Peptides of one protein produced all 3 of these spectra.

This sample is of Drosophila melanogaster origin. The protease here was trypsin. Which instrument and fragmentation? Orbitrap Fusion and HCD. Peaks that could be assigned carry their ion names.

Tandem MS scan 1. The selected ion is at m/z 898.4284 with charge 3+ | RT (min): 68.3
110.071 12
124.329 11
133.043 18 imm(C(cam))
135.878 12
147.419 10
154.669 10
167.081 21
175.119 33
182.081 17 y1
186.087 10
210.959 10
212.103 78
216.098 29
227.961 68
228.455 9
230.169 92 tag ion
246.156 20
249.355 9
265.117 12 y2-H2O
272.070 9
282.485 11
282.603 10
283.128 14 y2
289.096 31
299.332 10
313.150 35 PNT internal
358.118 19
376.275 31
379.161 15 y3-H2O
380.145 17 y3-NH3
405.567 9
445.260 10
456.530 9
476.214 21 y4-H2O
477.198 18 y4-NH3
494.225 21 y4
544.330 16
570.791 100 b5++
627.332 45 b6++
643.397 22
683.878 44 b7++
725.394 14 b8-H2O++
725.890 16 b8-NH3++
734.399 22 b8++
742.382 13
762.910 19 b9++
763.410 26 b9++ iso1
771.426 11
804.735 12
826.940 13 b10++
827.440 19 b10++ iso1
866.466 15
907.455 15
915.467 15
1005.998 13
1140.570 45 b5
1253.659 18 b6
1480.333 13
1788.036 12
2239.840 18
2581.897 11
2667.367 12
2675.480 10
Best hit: (tmt)-DK(tmt)YC(cam)DLITGQC(cam)QC(cam)VPNTY
Probability correct: 99%
Next best: none

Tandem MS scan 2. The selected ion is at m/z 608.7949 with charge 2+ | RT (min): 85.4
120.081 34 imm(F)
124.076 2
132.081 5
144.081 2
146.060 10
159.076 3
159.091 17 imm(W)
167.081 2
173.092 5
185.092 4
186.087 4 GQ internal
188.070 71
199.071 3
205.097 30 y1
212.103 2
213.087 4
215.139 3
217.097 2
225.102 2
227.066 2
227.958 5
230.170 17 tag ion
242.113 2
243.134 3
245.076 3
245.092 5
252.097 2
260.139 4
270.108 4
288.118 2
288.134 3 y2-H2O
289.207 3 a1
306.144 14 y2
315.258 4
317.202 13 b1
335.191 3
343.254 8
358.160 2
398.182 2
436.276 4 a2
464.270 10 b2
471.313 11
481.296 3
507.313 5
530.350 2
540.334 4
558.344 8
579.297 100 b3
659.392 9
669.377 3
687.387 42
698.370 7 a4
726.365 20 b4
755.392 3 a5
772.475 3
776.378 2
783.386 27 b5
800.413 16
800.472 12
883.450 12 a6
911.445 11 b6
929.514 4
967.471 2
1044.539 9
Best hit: (tmt)-SFDFGQTW
Probability correct: 99%
Next best: none

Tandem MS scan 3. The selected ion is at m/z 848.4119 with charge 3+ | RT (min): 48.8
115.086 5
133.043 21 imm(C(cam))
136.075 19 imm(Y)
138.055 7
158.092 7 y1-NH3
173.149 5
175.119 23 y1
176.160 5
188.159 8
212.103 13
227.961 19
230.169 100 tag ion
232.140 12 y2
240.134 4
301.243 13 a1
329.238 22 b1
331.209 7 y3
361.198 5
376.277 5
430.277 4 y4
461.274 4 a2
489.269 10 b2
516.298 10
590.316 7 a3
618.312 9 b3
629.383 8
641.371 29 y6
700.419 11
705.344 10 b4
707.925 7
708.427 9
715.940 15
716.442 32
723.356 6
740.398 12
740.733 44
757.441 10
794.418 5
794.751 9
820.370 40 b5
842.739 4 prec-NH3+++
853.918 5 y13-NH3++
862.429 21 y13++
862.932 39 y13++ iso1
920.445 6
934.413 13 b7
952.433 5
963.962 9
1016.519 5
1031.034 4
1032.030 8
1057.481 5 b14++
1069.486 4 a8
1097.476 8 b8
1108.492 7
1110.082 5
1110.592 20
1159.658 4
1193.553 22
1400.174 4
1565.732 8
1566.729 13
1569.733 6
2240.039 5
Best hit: (tmt)-VC(cam)ESN(deam)GGYC(cam)QC(cam)K(tmt)PNVVGR
Probability correct: 99%
Next best: none

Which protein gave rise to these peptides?
Laminin subunit beta-1 (LanB1, P11046).